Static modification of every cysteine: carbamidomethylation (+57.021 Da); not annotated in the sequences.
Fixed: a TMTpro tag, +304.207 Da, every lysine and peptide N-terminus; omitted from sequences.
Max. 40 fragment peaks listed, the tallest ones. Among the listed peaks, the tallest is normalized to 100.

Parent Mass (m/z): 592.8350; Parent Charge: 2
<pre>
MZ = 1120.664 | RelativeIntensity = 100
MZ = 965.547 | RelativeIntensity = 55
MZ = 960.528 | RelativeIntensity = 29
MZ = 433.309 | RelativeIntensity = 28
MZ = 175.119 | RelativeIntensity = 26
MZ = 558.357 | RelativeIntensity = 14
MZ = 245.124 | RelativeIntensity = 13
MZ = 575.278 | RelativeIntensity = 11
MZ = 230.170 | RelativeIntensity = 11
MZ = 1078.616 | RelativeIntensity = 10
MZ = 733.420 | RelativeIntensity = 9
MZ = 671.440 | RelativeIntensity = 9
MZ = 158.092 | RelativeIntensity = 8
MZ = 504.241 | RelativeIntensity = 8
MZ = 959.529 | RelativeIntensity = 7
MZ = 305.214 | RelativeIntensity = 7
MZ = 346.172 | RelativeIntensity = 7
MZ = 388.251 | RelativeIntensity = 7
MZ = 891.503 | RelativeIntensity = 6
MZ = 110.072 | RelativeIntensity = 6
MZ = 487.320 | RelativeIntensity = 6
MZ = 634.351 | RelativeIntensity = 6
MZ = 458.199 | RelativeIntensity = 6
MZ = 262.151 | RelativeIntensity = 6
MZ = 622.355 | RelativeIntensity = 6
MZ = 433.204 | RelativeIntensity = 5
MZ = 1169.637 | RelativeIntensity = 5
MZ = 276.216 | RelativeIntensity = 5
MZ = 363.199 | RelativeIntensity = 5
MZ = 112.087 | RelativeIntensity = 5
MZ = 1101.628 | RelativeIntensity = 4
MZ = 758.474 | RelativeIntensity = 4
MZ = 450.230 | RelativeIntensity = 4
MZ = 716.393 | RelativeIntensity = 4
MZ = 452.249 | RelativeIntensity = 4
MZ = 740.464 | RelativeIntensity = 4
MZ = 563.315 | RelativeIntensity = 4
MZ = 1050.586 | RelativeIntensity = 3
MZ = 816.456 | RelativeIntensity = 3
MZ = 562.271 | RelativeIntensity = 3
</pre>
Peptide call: M[+15.9949]VALSTSR (confidence 0.99)
Mods: oxidation on M1; Precursor mass error: -0.1 ppm; Intensity explained: 32%; Protein: Queuine tRNA-ribosyltransferase catalytic subunit 1 (QTRT1, Q9BXR0); Location: 242-249; Species: Homo sapiens; Observed mass: 1183.655 Da; Stretches of unproven order: none
Labelled peaks:
- y1, 175.119
- y2, 262.151
- y3, 363.199
- y4, 450.230
- y5, 563.315
- y6, 634.351
- y7, 733.420
- b1, 452.249
- b3, 622.355
- y1-NH3, 158.092
- y2-NH3, 245.124
- y3-NH3, 346.172
- y4-NH3, 433.204
- y7-NH3, 716.393
- b2-CH4SO, 487.320
- b3-CH4SO, 558.357
- b4-CH4SO, 671.440
- b5-CH4SO, 758.474
- imm R-NH3, 112.087
- whole tag, 305.214

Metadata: Derived from Homo sapiens. The study profiled the effects of 46 drugs and 8 tool compounds with different levels of liver-injury concern on the secretome of HepaRG hepatocyte-like cells, using TMT-based proteomics. Intracellular thermal proteome profiling was used to link dysregulated mechanisms to extracellular markers. Experimental condition: strain: HepaRG. The proteins had been digested by trypsin.